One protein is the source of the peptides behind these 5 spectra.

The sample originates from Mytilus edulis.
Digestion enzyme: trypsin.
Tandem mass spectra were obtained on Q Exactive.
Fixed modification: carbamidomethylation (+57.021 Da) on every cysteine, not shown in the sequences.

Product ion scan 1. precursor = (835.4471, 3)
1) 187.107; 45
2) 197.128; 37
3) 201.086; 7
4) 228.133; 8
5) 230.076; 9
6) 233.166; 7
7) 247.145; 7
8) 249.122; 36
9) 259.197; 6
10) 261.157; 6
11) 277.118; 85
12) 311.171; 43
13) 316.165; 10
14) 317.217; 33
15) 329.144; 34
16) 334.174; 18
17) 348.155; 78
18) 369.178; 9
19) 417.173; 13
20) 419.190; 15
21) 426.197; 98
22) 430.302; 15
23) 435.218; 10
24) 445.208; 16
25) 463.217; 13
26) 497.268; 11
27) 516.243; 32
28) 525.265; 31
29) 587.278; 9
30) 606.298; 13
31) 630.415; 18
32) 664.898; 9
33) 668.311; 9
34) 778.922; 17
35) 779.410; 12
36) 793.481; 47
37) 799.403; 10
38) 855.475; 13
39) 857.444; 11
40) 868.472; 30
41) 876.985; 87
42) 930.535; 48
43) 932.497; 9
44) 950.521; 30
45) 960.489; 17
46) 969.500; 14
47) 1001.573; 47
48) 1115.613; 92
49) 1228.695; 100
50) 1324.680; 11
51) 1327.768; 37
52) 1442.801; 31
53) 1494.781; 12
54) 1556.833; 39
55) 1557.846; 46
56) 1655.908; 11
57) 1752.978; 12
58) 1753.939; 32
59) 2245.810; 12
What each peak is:
- y11, 1228.695
- internal PVND, 426.197
- y10, 1115.613
- y16^2, 876.985
- internal FE, 277.118
- internal FEA, 348.155
- y8, 930.535
- y9, 1001.573
- y7, 793.481
- y14 M+1, 1557.846
- b2, 187.107
- internal PVN, 311.171
- y14, 1556.833
- y12, 1327.768
- internal PV, 197.128
- internal FE-28, 249.122
- internal VND, 329.144
- y3, 317.217
- b5-18, 516.243
- y13, 1442.801
- internal PVNDV, 525.265
- y16-17^2, 868.472
- y17^2, 950.521
- y6, 630.415
- b3, 334.174
- y14^2, 778.922
- b4-18, 445.208
- y4, 430.302
- internal FEAA, 419.190
- b4, 463.217
- y16, 1752.978
- y15, 1655.908
- b3-18, 316.165
- internal ND, 230.076
- b6-18, 587.278
- internal IN, 228.133
- internal EA, 201.086
- internal VF, 247.145
Assignment: SVFEAAFPVNDVINAHYSILGLK (prob. 99%)

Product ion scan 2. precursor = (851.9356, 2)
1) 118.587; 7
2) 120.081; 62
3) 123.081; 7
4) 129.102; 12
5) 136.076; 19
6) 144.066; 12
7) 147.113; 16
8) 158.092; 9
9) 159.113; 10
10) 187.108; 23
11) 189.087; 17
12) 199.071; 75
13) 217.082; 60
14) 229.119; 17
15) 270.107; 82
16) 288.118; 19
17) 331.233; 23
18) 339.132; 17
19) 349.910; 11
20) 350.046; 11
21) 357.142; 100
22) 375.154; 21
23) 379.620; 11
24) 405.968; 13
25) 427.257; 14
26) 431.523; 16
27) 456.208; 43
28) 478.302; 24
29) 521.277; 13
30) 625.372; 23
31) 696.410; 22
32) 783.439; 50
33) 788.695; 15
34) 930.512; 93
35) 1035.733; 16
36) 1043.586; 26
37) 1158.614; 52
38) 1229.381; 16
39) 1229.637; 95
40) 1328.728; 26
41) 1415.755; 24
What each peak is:
- b4-18, 357.142
- y11, 1229.637
- y8, 930.512
- b3-18, 270.107
- b2-18, 199.071
- imm(F), 120.081
- b2, 217.082
- y10, 1158.614
- y7, 783.439
- b5-18, 456.208
- y9, 1043.586
- y12, 1328.728
- y4, 478.302
- y13, 1415.755
- y5, 625.372
- internal SV, 187.108
- y3, 331.233
- y6, 696.410
- b4, 375.154
- b3, 288.118
- a2, 189.087
- internal DI, 229.119
- y1, 147.113
- y1-18, 129.102
- internal SV-28, 159.113
Assignment: DTASVADIFSAFFALK (prob. 99%)

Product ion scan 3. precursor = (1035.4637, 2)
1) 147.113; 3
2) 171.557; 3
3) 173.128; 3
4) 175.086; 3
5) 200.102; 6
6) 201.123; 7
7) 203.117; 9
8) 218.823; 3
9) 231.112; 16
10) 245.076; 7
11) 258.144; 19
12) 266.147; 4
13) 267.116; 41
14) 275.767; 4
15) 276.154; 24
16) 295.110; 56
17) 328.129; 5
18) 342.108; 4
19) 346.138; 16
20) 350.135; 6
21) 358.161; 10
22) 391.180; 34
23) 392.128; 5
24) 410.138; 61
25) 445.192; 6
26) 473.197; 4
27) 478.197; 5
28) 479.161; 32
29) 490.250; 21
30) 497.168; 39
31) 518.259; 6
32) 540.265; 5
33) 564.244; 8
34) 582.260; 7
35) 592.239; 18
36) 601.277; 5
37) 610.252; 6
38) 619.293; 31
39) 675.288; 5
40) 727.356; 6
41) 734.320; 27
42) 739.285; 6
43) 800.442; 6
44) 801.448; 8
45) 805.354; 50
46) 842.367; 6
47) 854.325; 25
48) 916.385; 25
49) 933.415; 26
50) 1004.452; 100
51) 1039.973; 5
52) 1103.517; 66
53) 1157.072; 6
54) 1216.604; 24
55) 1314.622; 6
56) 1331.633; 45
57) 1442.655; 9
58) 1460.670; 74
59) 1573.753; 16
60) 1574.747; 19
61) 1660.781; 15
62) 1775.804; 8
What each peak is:
- y9, 1004.452
- y13, 1460.670
- y10, 1103.517
- b3, 410.138
- b2, 295.110
- y7, 805.354
- y12, 1331.633
- a2, 267.116
- b4, 497.168
- y3, 391.180
- b4-18, 479.161
- y5, 619.293
- y6, 734.320
- y8, 933.415
- b7, 854.325
- y8-17, 916.385
- y11, 1216.604
- y2, 276.154
- y4, 490.250
- y14 M+1, 1574.747
- y2-18, 258.144
- b5-18, 592.239
- b2-64, 231.112
- b3-64, 346.138
- y14, 1573.753
- y15, 1660.781
- internal IED, 358.161
- y13-18, 1442.655
- y16, 1775.804
- a5, 582.260
- internal ED, 245.076
- internal SI, 201.123
- internal AQ, 200.102
- b5, 610.252
- b6, 739.285
- internal DSIE, 445.192
- internal FDS, 350.135
- y5-18, 601.277
- b3-18, 392.128
- internal SI-28, 173.128
- y1, 147.113
Assignment: M(ox)FDSIEDIVAQADEVDEK (prob. 99%)

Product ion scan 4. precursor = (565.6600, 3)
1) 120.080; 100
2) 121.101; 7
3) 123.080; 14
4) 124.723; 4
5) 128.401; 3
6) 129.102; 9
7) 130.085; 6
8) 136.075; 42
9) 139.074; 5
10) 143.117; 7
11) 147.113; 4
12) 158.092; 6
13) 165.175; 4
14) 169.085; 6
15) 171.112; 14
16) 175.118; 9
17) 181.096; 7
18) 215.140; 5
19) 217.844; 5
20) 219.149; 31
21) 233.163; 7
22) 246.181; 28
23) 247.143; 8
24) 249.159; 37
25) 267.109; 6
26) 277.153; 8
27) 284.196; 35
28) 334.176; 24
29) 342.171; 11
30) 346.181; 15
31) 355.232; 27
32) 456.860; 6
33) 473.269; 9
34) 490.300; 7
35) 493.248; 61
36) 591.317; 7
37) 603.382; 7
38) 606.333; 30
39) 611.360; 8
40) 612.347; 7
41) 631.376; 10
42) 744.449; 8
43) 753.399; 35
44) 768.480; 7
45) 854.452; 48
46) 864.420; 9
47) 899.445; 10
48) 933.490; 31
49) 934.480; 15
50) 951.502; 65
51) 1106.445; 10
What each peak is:
- imm(F), 120.080
- y8, 951.502
- y4, 493.248
- y7, 854.452
- imm(Y), 136.075
- a2, 249.159
- y6, 753.399
- internal LGL, 284.196
- y8-18, 933.490
- y5, 606.333
- internal GLLA, 355.232
- b3, 334.176
- y3, 346.181
- y8-17, 934.480
- internal LG, 171.112
- b6, 631.376
- y1, 175.118
- b2, 277.153
- internal LG-28, 143.117
- a6, 603.382
- y1-17, 158.092
Assignment: YLGLLAIPTFLFGNR (prob. 99%)

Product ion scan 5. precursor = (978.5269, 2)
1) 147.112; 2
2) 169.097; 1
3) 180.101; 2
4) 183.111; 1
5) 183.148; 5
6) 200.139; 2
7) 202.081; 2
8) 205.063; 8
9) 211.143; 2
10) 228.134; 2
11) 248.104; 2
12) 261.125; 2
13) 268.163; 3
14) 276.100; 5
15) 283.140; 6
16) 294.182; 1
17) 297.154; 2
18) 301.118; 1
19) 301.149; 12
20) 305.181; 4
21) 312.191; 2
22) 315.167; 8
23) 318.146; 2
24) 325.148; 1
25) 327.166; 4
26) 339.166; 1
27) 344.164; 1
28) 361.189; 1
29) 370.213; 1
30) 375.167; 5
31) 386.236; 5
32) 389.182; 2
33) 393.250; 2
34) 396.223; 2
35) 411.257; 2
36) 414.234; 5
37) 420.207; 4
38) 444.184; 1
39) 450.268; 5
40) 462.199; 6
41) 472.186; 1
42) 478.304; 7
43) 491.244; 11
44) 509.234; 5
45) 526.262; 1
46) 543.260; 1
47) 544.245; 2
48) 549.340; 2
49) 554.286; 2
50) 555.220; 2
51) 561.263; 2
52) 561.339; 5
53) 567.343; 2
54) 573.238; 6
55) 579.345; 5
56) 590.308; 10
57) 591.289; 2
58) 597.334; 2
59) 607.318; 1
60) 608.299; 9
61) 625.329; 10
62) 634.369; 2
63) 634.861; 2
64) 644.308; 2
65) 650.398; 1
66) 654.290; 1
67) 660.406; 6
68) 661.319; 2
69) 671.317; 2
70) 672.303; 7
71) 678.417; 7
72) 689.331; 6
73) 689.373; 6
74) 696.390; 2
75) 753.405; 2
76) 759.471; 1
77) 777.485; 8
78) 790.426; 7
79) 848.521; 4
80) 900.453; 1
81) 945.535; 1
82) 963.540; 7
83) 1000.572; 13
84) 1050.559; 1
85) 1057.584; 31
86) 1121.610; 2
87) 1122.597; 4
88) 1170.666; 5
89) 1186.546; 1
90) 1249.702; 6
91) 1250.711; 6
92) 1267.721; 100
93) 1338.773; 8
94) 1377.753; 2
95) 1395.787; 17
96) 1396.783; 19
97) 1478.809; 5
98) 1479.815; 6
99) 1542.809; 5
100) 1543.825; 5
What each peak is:
- y13, 1267.721
- y11, 1057.584
- y15 M+1, 1396.783
- y15, 1395.787
- y10, 1000.572
- b3, 301.149
- y5, 491.244
- y6, 590.308
- b7-64, 625.329
- internal SNL, 315.167
- y14, 1338.773
- internal M(ox)G, 205.063
- y8, 790.426
- internal PLGPL, 478.304
- b7-17, 672.303
- y13-17, 1250.711
- y7, 689.373
- y16-64 M+1, 1479.815
- y13-18, 1249.702
- b7, 689.331
- internal SNLM(ox), 462.199
- b3-18, 283.140
- internal PLGPLT, 579.345
- y16 M+1, 1543.825
- y12, 1170.666
- a4, 386.236
- b4, 414.234
- internal M(ox)GA, 276.100
- internal NLM(ox), 375.167
- internal PL-28, 183.148
- y16-64, 1478.809
- y16, 1542.809
- y3, 305.181
- y4, 420.207
- internal PLG, 268.163
- internal PL, 211.143
- internal NL, 228.134
- internal LM(ox)G, 318.146
- internal LM(ox), 261.125
- internal SN, 202.081
- b5-17, 544.245
- b4-18, 396.223
- y1, 147.112
- internal PLTV, 411.257
- b5, 561.263
- b7-18, 671.317
- y2-18, 200.139
- internal LM(ox)GA, 389.182
- internal SNL-18, 297.154
- y13^2, 634.369
- internal PLT, 312.191
- y15-18, 1377.753
- b5-18, 543.260
- b2-18, 169.097
- internal PLT-18, 294.182
Assignment: VSNLM(ox)GAPLGPLTVVADSAK (prob. 99%)

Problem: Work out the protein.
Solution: Dolichyl-diphosphooligosaccharide--protein glycosyltransferase subunit 2 (MEDL_56107, A0A8S3UP20).

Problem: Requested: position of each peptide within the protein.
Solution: SVFEAAFPVNDVINAHYSILGLK (36-58), DTASVADIFSAFFALK (116-131), MFDSIEDIVAQADEVDEK (176-193), VSNLMGAPLGPLTVVADSAK (288-307), YLGLLAIPTFLFGNR (584-598).

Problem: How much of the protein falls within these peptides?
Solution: The sequence coverage is 92 of 612 residues, equal to 15%.